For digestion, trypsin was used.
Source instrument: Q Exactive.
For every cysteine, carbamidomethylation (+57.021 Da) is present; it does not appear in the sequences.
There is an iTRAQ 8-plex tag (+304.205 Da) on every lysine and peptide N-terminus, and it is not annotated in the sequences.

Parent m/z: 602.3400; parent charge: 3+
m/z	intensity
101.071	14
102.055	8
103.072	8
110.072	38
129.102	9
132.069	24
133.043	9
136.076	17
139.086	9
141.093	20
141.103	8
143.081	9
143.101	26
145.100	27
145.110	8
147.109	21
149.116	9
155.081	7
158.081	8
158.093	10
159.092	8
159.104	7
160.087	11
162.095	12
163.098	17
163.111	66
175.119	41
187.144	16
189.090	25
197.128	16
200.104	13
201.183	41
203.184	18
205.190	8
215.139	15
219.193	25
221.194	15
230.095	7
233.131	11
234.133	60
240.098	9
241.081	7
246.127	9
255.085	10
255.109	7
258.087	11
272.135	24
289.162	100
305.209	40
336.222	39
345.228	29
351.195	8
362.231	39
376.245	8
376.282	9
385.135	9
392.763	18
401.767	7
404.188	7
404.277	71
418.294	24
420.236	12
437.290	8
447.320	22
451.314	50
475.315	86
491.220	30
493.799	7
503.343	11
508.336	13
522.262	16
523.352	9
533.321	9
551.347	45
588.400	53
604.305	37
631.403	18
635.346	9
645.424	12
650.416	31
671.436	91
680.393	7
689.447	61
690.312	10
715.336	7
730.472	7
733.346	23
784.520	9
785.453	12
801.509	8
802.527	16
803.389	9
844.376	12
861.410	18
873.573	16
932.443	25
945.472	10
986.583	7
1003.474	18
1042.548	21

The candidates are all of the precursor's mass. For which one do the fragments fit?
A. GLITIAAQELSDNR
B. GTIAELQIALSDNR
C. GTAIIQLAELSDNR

The answer is A, GLITIAAQELSDNR.

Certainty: almost certain, 99%
Annotated peaks:
ion	m/z
y1+	175.119
y2+	289.162
y3+	404.188
y4+	491.220
y5+	604.305
y6+	733.346
y7+	861.410
y8+	932.443
y9+	1003.474
b1+	362.231
b2+	475.315
b3+	588.400
b4+	689.447
b5+	802.527
b6+	873.573
y1-NH3+	158.093
y2-NH3+	272.135
y6-H2O+	715.336
y7-NH3+	844.376
b4-H2O+	671.436
b5-H2O+	784.520
a2+	447.320
immonium Q	101.071
immonium E	102.055